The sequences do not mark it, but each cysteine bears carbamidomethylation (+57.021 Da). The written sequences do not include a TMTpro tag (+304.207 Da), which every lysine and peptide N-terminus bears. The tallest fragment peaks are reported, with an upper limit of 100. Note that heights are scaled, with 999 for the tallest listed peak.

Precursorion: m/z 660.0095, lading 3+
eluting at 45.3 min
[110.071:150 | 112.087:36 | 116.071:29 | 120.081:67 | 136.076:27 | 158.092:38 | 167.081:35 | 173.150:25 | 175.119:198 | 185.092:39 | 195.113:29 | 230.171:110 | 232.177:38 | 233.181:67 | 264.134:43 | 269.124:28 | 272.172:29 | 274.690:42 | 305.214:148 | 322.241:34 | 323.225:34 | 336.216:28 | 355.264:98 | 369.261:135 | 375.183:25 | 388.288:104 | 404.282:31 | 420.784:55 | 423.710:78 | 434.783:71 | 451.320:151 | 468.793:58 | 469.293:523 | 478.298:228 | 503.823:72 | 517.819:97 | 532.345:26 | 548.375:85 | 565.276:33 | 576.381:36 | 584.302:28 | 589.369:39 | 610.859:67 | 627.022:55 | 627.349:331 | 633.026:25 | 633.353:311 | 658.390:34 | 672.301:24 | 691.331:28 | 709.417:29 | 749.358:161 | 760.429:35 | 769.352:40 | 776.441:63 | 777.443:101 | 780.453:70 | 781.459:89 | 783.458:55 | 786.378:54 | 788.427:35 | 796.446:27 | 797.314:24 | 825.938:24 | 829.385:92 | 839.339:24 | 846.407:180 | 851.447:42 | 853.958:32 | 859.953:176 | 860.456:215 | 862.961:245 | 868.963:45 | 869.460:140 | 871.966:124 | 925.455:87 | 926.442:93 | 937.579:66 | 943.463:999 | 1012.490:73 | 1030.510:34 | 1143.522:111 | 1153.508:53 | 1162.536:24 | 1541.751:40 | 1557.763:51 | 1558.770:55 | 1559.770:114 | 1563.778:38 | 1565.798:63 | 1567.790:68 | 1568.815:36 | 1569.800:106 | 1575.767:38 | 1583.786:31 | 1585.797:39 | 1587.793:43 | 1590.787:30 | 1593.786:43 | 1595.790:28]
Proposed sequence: KMS[Phospho]PPPSGFGER
Match probability: 99%
Elemental formula: C72[13C]14H139N18[15N]4O26PS
Monoisotopic mass: 1977.0040 Da
Explained intensity: 44%
Cleavages seen: 7 of 11
Protein match: Isoform 2 of Ribonucleoprotein PTB-binding 1 (RAVER1, Q8IY67-2)
Protein positions: 615-626
Protein's organism: Homo sapiens
Measured neutral mass: 1977.007 Da
Residues whose order the peaks leave open: P6-S7, G8-E11
Peak identities: 112.087 imm. R-NH3, 120.081 imm. F, 158.092 y1-NH3+, 167.081 internal PS-H2O, 175.119 y1+, 185.092 internal PS, 195.113 internal PP, 305.214 whole tag, 369.261 b1++, 375.183 y7++, 423.710 y8++, 434.783 b2++, 469.293 b3-H3PO4++, 517.819 b4-H3PO4++, 565.276 y5+, 627.349 precursor-H3PO4+++, 658.390 b7-H3PO4++, 749.358 y7+, 760.429 b9-H3PO4++, 829.385 y8-NH3+, 846.407 y8+, 925.455 y9-H2O+, 926.442 y9-NH3+, 937.579 b3-H3PO4+, 943.463 y9+, 1012.490 y10-H3PO4+, 1143.522 y11-H3PO4+

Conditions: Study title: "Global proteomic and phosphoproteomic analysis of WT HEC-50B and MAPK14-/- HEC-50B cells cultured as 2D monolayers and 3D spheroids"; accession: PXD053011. Sample origin: Homo sapiens. The sample: strain: HEC-50B; material: cells; time: 12 days culture; extract: phosphopeptides (Fe-NTA enrichment); mixed conditions: wild type and MAPK14 knockout, 2D monolayer and 3D spheroid; fraction: 4. The proteins were cleaved with trypsin. Setup: Orbitrap Exploris 480, HCD.